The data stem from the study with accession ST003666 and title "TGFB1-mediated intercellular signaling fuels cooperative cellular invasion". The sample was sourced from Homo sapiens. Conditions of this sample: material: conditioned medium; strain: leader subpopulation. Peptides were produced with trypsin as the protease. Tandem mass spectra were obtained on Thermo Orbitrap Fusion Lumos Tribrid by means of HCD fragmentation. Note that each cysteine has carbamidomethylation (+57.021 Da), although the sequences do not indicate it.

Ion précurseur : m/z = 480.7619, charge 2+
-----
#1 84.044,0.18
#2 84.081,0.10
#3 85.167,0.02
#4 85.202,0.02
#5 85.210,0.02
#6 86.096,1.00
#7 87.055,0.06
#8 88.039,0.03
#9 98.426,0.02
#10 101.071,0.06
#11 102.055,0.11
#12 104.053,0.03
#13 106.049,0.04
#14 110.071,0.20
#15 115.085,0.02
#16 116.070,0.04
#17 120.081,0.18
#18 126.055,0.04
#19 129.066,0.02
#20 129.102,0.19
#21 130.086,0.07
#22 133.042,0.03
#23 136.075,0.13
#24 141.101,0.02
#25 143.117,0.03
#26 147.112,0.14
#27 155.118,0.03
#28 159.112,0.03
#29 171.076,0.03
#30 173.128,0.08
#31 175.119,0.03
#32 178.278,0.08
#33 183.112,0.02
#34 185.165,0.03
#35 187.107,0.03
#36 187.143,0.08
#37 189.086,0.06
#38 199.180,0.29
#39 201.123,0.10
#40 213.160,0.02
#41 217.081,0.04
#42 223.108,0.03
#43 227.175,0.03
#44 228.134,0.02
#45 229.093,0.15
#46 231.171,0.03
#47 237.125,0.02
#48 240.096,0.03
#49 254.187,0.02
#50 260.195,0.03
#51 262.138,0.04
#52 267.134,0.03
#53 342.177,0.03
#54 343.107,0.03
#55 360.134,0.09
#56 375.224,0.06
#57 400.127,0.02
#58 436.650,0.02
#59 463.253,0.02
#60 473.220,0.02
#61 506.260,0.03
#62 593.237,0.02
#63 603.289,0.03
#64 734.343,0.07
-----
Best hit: LINNMLDK, likely
Assignments:
imm K-NH3: 84.08
imm L/I: 86.10
imm N: 87.06
imm D: 88.04
imm M: 104.05
y1-H2O: 129.10
y1-NH3: 130.09
y1: 147.11
a2: 199.18
b2: 227.18
y2: 262.14
INN internal: 342.18
NNM internal: 360.13
y3: 375.22
y4: 506.26
y5-NH3: 603.29
y6: 734.34